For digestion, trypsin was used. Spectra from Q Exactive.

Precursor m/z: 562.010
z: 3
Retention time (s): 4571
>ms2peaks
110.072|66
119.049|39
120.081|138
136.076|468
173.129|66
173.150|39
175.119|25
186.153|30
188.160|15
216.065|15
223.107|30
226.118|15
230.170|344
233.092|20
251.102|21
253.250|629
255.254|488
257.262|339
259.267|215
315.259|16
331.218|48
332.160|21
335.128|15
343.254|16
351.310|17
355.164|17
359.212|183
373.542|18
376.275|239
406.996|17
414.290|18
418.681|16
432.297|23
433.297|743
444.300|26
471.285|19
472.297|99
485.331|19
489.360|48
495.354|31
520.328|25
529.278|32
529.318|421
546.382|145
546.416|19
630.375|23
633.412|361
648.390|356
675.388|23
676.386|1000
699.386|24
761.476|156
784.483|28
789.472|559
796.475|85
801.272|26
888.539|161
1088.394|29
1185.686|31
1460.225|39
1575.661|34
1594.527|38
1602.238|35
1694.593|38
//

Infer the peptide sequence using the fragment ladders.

Precursor m/z 562.010, charge 3+, neutral mass 1683.008 Da.

y series read C-terminus first; origin at water plus a proton (19.018):
y1 376.275: +357.257 = K(+229.16)
y2 433.297: +57.022 = G
y3 546.382: +113.085 = L/I
y4 633.412: +87.030 = S
y5 796.475: +163.063 = Y
The gap from the last y ion to the whole peptide (MH+) is 887.54, which corresponds to a gap, not read here

b series (read from the N-terminus; start 1.007, a proton):
b1 359.212: +358.205 = E with the terminal +229.16
b2 472.297: +113.085 = L/I
b3 529.318: +57.021 = G
b4 676.386: +147.068 = F
b5 789.472: +113.086 = L/I
b6 888.539: +99.067 = V

Match = (tmt)-EIGFIVYSIGK(tmt), mass (calc.) = 1683.001 Da. These steps cannot tell L from I.

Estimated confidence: secure
Peaks accounted for: 676.386 is b4, 433.297 is y2, 789.472 is b5, 136.076 is imm. Y, 529.318 is b3, 633.412 is y4, 648.390 is a4, 230.170 is whole tag, 376.275 is y1, 359.212 is b1, 888.539 is b6, 761.476 is a5, 546.382 is y3, 120.081 is imm. F, 472.297 is b2, 796.475 is y5, 331.218 is a1, 223.107 is YS-CO internal, 444.300 is a2, 251.102 is YS internal, 233.092 is YS-H2O internal